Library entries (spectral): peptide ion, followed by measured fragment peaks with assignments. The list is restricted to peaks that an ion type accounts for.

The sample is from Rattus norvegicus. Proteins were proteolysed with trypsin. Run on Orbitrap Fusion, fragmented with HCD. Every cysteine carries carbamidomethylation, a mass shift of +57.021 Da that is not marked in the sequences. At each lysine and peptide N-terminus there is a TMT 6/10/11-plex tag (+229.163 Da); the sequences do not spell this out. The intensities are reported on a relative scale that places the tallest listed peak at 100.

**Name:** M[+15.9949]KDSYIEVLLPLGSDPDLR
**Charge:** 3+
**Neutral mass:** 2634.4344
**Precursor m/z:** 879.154
peak_mz	intensity	label
136.075	3.8	imm Y
158.092	4.1	y1-NH3
175.119	19.3	y1
183.149	12.9	int. LP-CO
211.144	3.4	int. LP
213.087	8.5	int. DP
230.170	25.4	whole tag
271.176	6.6	y2-NH3
288.203	100.0	y2
326.171	3.6	int. PDL
373.172	2.3	int. LGSD
425.249	5.5	b3++
468.765	4.4	b4++
470.224	6.9	int. PLGSD
483.256	8.9	y4-NH3
500.283	53.7	y4
550.297	11.3	b5++
606.839	8.5	b6++
638.860	4.6	y12-H2O++
639.361	82.7	y12-NH3++
671.360	41.0	b7++
720.895	8.7	b8++
759.363	7.4	y7
785.492	4.6	b3-CH4SO
872.446	6.1	y8
872.523	4.2	b4-CH4SO
969.499	19.7	y9
1035.587	5.4	b5-CH4SO
1082.583	4.4	y10
1148.671	3.0	b6-CH4SO
1277.712	9.9	y12-NH3
1341.707	2.3	b7
1376.782	3.0	b8-CH4SO
END
Probability: 0.99